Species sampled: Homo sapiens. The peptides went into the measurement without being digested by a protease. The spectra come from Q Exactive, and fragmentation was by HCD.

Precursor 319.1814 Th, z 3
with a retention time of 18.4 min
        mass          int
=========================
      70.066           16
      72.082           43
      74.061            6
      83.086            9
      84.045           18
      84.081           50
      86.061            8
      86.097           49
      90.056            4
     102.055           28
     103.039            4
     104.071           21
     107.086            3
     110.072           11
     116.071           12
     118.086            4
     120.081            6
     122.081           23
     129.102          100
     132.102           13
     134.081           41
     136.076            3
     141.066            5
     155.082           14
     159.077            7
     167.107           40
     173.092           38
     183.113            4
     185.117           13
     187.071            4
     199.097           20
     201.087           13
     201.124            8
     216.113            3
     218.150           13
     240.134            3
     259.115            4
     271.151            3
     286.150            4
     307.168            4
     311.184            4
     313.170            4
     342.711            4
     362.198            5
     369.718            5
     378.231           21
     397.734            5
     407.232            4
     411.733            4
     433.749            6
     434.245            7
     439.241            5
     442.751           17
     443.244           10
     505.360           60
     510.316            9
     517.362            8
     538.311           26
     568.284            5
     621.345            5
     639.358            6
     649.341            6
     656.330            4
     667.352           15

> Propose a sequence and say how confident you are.
AENRPAVKA 99%

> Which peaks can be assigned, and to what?
70.066	imm(P)
72.082	imm(V)
84.045	imm(E-18)
84.081	imm(K-17)
90.056	y1
102.055	imm(E)
173.092	a2
201.087	b2
201.124	y2-17
218.150	y2
369.718	y7-17^2+
378.231	y7^2+
433.749	b8^2+
439.241	internal-NRPA
442.751	y8^2+
568.284	b5

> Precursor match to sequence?
The computed m/z is 319.1822; the error is therefore -2.4 ppm.

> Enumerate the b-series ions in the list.
b2, b5 and b8.

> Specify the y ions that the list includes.
y1, y2, y7 and y8.

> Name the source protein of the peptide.
V-type proton ATPase 116 kDa subunit a 3 (TCIRG1, Q13488), residues 423 to 431.